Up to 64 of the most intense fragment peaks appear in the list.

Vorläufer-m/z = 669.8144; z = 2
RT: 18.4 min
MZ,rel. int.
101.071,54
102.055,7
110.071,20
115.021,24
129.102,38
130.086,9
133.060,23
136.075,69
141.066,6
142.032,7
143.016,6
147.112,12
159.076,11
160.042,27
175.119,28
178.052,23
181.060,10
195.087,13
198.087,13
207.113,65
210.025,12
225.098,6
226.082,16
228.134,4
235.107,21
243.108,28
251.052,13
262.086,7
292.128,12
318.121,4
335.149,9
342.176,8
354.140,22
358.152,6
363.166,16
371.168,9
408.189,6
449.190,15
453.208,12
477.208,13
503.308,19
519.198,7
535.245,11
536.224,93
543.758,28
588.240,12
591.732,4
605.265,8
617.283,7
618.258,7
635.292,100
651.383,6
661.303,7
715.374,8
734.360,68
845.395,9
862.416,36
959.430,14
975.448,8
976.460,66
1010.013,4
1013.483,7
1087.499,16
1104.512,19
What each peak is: 175.119 is y1 | 335.149 is y2 | 449.190 is y3 | 536.224 is y4 | 635.292 is y5 | 734.360 is y6 | 862.416 is y7 | 976.460 is y8 | 1104.512 is y9 | 235.107 is b2 | 363.166 is b3 | 477.208 is b4 | 605.265 is b5 | 318.121 is y2-NH3 | 519.198 is y4-NH3 | 617.283 is y5-H2O | 845.395 is y7-NH3 | 959.430 is y8-NH3 | 1087.499 is y9-NH3 | 543.758 is y9-H2O++ | 588.240 is b5-NH3 | 207.113 is a2 | 661.303 is p-NH3++ | 228.134 is int. QV | 243.108 is int. QN | 292.128 is int. YQ | 342.176 is int. NQV | 371.168 is int. QNQ | 101.071 is imm(Q) | 136.075 is imm(Y)
Call: AYQNQVVSNC[+57.0215]R
Estimated confidence: 99%
Formula: C54H87N19O19S
Matched intensity: 67%
Bond coverage: 9 of 10
Observed mass: 1337.614 Da

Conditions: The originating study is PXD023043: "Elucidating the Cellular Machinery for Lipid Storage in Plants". Organism: Nicotiana benthamiana. Conditions of this sample: material: leaf GFP affinity capture eluate; extract: GFP-Trap pull-down, in-gel trypsin digest. enzyme=trypsin. Instrument for these spectra: Q Exactive.